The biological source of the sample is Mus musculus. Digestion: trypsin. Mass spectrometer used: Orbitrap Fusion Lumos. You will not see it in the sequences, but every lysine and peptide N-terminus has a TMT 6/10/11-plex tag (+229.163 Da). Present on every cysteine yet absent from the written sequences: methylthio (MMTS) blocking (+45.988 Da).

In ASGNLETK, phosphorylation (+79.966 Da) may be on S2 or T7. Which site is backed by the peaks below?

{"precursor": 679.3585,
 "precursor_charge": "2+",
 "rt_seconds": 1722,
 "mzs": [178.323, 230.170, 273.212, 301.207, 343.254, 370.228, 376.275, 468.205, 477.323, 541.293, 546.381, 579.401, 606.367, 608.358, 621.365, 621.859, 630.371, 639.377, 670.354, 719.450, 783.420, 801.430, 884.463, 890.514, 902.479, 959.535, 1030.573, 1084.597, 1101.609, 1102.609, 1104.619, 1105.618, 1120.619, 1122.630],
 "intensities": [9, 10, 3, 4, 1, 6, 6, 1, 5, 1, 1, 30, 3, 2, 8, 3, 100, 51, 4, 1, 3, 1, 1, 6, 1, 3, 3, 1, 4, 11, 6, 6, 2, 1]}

Ion evidence (y2 at 477.323, y3 at 606.367 and y6 at 890.514) fits S2, not T7. Result: site S2, AS(ph)GNLETK.

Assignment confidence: 0.98
Fragment matches:
mz,ion
230.170,intact tag
273.212,a1
301.207,b1
370.228,b2-H3PO4
376.275,y1
468.205,b2
477.323,y2
541.293,b4-H3PO4
606.367,y3
630.371,precursor-H3PO4 2+
670.354,precursor-H2O 2+
719.450,y4
783.420,b6-H3PO4
884.463,b7-H3PO4
890.514,y6
959.535,y7-H3PO4